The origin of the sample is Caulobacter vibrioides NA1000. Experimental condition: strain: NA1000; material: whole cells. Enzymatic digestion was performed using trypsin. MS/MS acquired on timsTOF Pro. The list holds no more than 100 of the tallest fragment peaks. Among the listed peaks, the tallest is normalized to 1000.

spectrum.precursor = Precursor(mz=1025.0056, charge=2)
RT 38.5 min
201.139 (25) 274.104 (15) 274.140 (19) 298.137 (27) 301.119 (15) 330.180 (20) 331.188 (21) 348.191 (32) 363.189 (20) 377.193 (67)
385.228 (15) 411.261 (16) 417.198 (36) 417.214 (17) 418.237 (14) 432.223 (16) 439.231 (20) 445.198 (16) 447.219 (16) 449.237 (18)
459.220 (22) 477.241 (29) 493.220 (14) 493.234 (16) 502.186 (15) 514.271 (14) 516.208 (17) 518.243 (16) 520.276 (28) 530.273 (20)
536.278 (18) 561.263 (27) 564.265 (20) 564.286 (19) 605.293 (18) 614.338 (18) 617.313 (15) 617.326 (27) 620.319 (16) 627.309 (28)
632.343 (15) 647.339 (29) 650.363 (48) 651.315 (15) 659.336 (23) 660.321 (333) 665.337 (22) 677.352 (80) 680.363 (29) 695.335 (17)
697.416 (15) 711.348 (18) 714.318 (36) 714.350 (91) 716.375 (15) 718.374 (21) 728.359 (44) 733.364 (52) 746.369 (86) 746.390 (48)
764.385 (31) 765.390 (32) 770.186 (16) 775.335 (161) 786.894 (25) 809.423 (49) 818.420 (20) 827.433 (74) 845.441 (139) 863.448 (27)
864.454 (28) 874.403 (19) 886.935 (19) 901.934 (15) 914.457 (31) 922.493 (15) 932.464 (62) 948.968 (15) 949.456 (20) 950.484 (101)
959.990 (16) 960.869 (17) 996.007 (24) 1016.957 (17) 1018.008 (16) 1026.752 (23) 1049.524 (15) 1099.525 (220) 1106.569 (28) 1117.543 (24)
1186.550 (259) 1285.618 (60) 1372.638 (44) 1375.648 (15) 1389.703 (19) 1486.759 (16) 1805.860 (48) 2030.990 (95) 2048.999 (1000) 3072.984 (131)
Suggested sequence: FVTESLSVSPQVDPADMAR - 0.99
Mods: none; Elemental formula: C88H141N23O31S; Mass error: +4.0 ppm; Bonds covered: 13 of 18; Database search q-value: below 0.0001; Organism: Caulobacter vibrioides
Interpreted peaks: int SVS = 274.140 | b3-H2O = 330.180 | b3 = 348.191 | y3 = 377.193 | int VTES = 417.198 | a4 = 449.237 | b4-H2O = 459.220 | b4 = 477.241 | y9-NH3 2+ = 493.220 | b5 = 564.265 | b6-H2O = 659.336 | y6 = 660.321 | b6 = 677.352 | b7-H2O = 746.369 | b7 = 764.385 | y7 = 775.335 | y15 2+ = 786.894 | b8-H2O = 845.441 | b8 = 863.448 | b8 iso1 = 864.454 | y8 = 874.403 | y17 2+ = 901.934 | a9 = 922.493 | b9-H2O = 932.464 | b9 = 950.484 | y10 = 1099.525 | y11 = 1186.550 | y12 = 1285.618 | y13 = 1372.638 | b13 = 1389.703 | b14 = 1486.759 | prec = 2048.999